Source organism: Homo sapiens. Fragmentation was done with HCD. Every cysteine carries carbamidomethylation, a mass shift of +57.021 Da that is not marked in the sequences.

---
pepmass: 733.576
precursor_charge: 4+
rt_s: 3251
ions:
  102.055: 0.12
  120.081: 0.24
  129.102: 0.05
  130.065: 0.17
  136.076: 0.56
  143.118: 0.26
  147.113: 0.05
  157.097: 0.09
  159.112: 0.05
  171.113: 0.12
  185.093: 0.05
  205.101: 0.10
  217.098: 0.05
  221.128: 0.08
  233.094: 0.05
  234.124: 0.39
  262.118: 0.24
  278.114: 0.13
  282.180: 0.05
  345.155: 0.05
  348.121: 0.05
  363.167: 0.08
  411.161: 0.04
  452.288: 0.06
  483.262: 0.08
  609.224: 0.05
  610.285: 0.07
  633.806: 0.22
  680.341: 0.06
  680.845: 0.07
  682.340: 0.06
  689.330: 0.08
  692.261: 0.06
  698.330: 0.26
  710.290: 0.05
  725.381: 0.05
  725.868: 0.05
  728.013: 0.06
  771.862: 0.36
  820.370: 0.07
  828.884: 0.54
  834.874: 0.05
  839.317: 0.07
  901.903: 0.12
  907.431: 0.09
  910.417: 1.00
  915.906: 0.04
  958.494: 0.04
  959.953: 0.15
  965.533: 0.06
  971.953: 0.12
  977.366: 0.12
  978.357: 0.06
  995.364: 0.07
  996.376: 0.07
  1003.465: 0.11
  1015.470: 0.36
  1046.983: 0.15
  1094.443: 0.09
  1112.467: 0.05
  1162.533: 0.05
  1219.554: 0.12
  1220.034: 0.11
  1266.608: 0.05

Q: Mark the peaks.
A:
102.055,imm E
120.081,imm F
136.076,imm Y
233.094,internal TM
234.124,a2
262.118,b2
345.155,b3-H2O
348.121,internal TMD
363.167,b3
483.262,y7²⁺
609.224,b5
633.806,y10²⁺
689.330,y11-H2O²⁺
692.261,b6-H2O
698.330,y11²⁺
710.290,b6
771.862,y12²⁺
820.370,y13-NH3²⁺
828.884,y13²⁺
839.317,b7
901.903,y14-NH3²⁺
910.417,y14²⁺
959.953,y15²⁺
965.533,y7
995.364,b9-H2O
996.376,b9-NH3
1003.465,y16²⁺
1046.983,y17²⁺
1094.443,b10-H2O
1112.467,b10
1219.554,y20²⁺
1266.608,y10

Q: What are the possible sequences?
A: NFTMDTESSVYNFEGEDYREKQ(deam)KI
ID confidence: 0.90

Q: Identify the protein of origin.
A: SWI/SNF-related matrix-associated actin-dependent regulator of chromatin subfamily A member 5 (SMARCA5, O60264), residues 702 to 725.